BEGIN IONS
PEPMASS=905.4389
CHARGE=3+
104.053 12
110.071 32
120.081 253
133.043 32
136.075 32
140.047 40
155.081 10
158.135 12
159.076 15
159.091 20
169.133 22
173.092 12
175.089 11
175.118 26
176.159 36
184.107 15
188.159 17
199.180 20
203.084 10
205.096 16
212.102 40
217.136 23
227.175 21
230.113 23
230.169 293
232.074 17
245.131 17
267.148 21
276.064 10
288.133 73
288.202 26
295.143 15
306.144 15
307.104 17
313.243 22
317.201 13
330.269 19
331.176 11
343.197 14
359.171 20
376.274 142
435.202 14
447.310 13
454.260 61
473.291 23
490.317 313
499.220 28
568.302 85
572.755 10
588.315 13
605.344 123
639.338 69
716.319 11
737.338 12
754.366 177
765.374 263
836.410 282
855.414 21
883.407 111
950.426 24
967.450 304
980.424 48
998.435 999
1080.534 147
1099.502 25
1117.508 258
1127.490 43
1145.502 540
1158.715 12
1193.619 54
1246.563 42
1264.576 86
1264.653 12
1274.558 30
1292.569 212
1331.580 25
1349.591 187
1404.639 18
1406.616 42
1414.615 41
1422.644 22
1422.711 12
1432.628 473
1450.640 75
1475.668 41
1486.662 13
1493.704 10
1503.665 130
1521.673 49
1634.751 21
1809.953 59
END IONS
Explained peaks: {"y1 +K[+229.1629]": 376.27, "y2 +N": 490.32, "y3 +D": 605.34, "y4 +C[+57.0215]": 765.37, "y5 +A": 836.41, "y6 +M": 967.45, "y7 +I": 1080.53, "y8 +L": 1193.62, "y9 +A": 1264.65, "y11 +GT": 1422.71, "b1 +[+229.1629]-S": 317.20, "b2 +H": 454.26, "b3 +N": 568.30, "b4 +A": 639.34, "b5 +D": 754.37, "b6 +E": 883.41, "b7 +D": 998.44, "b8 +F": 1145.50, "b9 +F": 1292.57, "b10 +G": 1349.59, "b11 +T": 1450.64, "b12 +A": 1521.67, "b13 +L": 1634.75, "y2-NH3": 473.29, "y3-NH3": 588.32, "y6-NH3": 950.43, "b5-NH3": 737.34, "b7-H2O": 980.42, "b8-H2O": 1127.49, "b9-H2O": 1274.56, "b10-H2O": 1331.58, "b11-H2O": 1432.63, "b12-H2O": 1503.67, "a6": 855.41, "a8": 1117.51, "a9": 1264.58, "a11": 1422.64, "int TA-H2O": 155.08, "int GT": 159.08, "int TA": 173.09, "int MA-CO": 175.09, "int LI-CO": 199.18, "int MA": 203.08, "int FG": 205.10, "int GTA-H2O": 212.10, "int IM-CO": 217.14, "int LI": 227.18, "int GTA": 230.11, "int AC[+57.0215]": 232.07, "int IM": 245.13, "int FF-CO": 267.15, "int C[+57.0215]D": 276.06, "int FGT-H2O": 288.13, "int FF": 295.14, "int FGT": 306.14, "int GTAL": 343.20, "immonium M": 104.05, "immonium H": 110.07, "immonium F": 120.08, "immonium C(cam)": 133.04, "intact tag": 230.17}
Possible identities:
#1 [+229.1629]-SHNADEDFFGTALIMAC[+57.0215]DNK[+229.1629] - 99%
Modified residues: a TMT 6/10/11-plex tag on the N-terminus, carbamidomethylation on C17 and a TMT 6/10/11-plex tag on K20
Calculated monoisotopic mass: 2713.2882 Da
Matched intensity: 90%
Cleavages seen: 19 of 19
Protein: Uncharacterized protein (NEMVEDRAFT_v1g221185, A7T238)
Order taken from the database: none

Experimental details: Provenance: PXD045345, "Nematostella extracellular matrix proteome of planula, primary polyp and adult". In terms of species, the sample is from Nematostella vectensis. Sample conditions: material: decellularized mesoglea (extracellular matrix). Digested with trypsin. Acquisition was done on Q Exactive.